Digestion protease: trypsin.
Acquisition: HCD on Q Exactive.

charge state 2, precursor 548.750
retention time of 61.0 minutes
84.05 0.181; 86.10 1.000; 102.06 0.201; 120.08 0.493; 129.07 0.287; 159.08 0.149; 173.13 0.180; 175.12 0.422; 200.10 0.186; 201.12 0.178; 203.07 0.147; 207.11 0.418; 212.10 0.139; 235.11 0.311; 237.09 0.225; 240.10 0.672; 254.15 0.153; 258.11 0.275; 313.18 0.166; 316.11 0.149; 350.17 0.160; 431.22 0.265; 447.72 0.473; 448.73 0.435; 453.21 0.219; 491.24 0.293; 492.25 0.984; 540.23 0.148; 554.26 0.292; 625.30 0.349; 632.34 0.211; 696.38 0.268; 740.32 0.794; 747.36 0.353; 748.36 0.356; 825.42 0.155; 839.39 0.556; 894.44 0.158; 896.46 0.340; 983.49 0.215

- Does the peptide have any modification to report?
  The answer is no.

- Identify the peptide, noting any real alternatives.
  EQVDATYDR
Certainty: very strong
Close rivals: none close

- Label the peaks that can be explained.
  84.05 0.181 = imm(E-H2O); 86.10 1.000 = ?; 102.06 0.201 = a1+; 120.08 0.493 = ?; 129.07 0.287 = ?; 159.08 0.149 = ?; 173.13 0.180 = ?; 175.12 0.422 = y1+; 200.10 0.186 = ?; 201.12 0.178 = ?; 203.07 0.147 = ?; 207.11 0.418 = ?; 212.10 0.139 = ?; 235.11 0.311 = ?; 237.09 0.225 = ?; 240.10 0.672 = b2-H2O+; 254.15 0.153 = ?; 258.11 0.275 = b2+; 313.18 0.166 = ?; 316.11 0.149 = ?; 350.17 0.160 = ?; 431.22 0.265 = ?; 447.72 0.473 = ?; 448.73 0.435 = ?; 453.21 0.219 = y3+; 491.24 0.293 = ?; 492.25 0.984 = ?; 540.23 0.148 = ?; 554.26 0.292 = y4+; 625.30 0.349 = y5+; 632.34 0.211 = ?; 696.38 0.268 = ?; 740.32 0.794 = y6+; 747.36 0.353 = ?; 748.36 0.356 = ?; 825.42 0.155 = ?; 839.39 0.556 = y7+; 894.44 0.158 = ?; 896.46 0.340 = ?; 983.49 0.215 = ?
Apparently also in the isolation window: ISAEAHELAR [z=2] - b2+ 201.12, y6+ 696.38, y7+ 825.42, y8+ 896.46, y9+ 983.49